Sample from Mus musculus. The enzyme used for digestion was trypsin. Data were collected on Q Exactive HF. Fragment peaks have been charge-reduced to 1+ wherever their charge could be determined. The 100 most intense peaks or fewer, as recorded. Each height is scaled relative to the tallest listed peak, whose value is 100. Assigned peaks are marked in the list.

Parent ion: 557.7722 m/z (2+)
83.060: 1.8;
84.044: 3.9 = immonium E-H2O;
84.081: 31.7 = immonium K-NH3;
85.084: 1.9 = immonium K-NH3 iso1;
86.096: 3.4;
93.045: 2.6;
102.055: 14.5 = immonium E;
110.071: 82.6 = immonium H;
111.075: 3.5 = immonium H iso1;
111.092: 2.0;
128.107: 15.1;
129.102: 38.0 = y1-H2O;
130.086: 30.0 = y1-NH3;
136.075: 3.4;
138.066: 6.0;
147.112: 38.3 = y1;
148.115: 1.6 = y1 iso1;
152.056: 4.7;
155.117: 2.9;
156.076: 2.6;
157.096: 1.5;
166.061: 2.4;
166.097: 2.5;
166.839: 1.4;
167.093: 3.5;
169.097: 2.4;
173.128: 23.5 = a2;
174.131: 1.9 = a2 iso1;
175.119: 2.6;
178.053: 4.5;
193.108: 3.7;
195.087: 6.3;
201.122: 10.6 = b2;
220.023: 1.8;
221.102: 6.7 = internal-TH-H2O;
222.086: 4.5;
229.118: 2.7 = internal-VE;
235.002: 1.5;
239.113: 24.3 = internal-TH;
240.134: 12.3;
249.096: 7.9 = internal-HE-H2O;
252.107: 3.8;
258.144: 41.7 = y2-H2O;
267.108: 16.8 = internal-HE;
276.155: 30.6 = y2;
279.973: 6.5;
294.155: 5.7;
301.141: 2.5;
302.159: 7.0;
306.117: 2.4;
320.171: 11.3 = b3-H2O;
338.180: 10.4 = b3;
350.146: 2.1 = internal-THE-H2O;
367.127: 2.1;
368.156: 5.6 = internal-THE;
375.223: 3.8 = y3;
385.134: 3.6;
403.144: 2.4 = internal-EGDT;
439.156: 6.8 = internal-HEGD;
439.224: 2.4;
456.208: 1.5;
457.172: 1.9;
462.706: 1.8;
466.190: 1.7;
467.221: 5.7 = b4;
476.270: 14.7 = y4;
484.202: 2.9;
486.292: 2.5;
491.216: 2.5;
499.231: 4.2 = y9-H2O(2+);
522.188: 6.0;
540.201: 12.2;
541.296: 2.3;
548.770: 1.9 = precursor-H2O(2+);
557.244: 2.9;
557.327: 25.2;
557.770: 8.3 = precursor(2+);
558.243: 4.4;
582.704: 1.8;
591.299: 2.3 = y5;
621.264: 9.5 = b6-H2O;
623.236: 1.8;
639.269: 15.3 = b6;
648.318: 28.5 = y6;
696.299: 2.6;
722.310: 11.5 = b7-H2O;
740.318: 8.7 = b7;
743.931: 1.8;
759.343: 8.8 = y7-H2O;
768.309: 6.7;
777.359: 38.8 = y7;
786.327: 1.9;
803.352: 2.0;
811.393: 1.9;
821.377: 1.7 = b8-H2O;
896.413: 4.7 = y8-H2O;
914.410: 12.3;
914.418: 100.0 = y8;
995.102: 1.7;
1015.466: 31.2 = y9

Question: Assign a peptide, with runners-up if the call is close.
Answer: VTHEGDTVEK [firm, 99%]